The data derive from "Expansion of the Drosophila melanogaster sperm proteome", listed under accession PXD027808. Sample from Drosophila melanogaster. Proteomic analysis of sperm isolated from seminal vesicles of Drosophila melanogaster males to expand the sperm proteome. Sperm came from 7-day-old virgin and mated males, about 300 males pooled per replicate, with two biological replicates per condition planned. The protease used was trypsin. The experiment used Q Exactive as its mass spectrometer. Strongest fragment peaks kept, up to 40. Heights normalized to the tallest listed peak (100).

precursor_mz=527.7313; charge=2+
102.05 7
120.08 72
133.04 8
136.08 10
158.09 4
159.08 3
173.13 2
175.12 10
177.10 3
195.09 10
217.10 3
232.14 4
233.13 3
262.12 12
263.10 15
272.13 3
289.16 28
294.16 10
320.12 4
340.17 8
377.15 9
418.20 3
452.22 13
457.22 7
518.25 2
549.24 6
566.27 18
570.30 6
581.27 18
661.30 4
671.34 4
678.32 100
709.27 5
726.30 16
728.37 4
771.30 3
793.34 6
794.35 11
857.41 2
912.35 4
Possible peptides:
- GGFDPYENR (prob. 0.99)
PTMs: none
Theoretical neutral mass: 1053.4516 Da
Mass error: -3.3 ppm
Measured neutral mass: 1053.448 Da
Residues whose order the peaks leave open: G1-F3
Fragment annotation: y1 = 175.12, y2 = 289.16, y3 = 418.20, y4 = 581.27, y5 = 678.32, y6 = 793.34, b3 = 262.12, b4 = 377.15, y1-NH3 = 158.09, y2-NH3 = 272.13, y5-NH3 = 661.30, int. FD = 263.10, int. GFD = 320.12, imm(E) = 102.05, imm(F) = 120.08, imm(Y) = 136.08
Probable co-eluting peptide: GHVYLTGEC[+57.0215]NYGGR (3+), giving b2 = 195.09, y2 = 232.14, b3 = 294.16, y4 = 452.22, b4 = 457.22, y5 = 566.27, b5 = 570.30, y6 = 726.30, b7 = 728.37, b8 = 857.41